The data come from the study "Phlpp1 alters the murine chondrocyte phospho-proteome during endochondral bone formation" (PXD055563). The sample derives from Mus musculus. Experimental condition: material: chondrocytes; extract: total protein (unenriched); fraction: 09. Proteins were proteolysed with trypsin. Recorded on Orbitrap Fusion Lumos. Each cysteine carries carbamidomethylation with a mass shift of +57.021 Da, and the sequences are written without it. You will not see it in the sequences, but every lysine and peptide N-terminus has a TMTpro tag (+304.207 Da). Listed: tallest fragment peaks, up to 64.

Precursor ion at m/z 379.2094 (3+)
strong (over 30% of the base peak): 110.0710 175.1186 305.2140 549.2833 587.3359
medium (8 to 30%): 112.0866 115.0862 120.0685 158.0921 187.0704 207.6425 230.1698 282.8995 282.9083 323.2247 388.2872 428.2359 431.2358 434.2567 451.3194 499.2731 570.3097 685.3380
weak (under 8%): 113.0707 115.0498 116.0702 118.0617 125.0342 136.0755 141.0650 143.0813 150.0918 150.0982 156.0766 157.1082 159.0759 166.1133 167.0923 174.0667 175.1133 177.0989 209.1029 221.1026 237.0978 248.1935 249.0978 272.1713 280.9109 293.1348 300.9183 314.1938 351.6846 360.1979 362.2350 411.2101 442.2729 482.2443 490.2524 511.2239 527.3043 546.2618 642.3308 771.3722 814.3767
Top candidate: EDAANRR, good
Matched intensity: 45%; Backbone bonds with an ion: 4 of 6; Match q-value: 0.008; Taxon: Mus musculus; Precursor neutral mass: 1134.606 Da; Order not fixed by the main ion series: A3-N5
Matched peaks:
- Imm-R-NH3, 112.0866
- y1-H2O, 157.1082
- y1-NH3, 158.0921
- y2²⁺, 166.1133
- y1, 175.1186
- whole tag, 305.2140
- y2-NH3, 314.1938
- y6²⁺, 351.6846
- y3-NH3, 428.2359
- b1, 434.2567
- y4-NH3, 499.2731
- b2, 549.2833
- y5-NH3, 570.3097
- y5, 587.3359
- y6-NH3, 685.3380